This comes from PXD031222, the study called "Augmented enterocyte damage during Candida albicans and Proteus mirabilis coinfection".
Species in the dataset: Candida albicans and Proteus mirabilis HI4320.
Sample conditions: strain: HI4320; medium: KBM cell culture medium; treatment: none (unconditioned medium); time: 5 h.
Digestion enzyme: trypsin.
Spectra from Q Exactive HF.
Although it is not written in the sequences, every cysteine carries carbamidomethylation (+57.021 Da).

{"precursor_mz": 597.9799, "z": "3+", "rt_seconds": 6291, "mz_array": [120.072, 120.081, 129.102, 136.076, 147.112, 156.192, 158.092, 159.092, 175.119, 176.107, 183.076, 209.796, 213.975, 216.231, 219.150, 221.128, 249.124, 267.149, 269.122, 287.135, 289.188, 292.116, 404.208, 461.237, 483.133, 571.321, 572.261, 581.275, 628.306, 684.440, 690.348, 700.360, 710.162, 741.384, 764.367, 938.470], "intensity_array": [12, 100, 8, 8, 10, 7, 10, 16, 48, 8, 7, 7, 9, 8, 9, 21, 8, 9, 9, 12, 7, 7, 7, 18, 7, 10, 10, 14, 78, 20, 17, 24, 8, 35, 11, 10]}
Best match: RADVADLITFTQGDAAK
ID confidence: high
PTMs: none | Chemical formula: C77H126N22O27 | Mass error: +0.9 ppm | Cleavages seen: 8 of 16 | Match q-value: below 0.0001 | Organism: Proteus mirabilis | Residues whose order the peaks leave open: R1-D6, T9-F10, T11-Q12
Matched peaks: imm(F) 120.081, y1-H2O+ 129.102, y1+ 147.112, internal-TF-CO 221.128, internal-TF 249.124, internal-TQG 287.135, y3+ 289.188, y4+ 404.208, y5+ 461.237, y6-NH3+ 572.261, b6+ 628.306, y7+ 690.348, b7+ 741.384, y9+ 938.470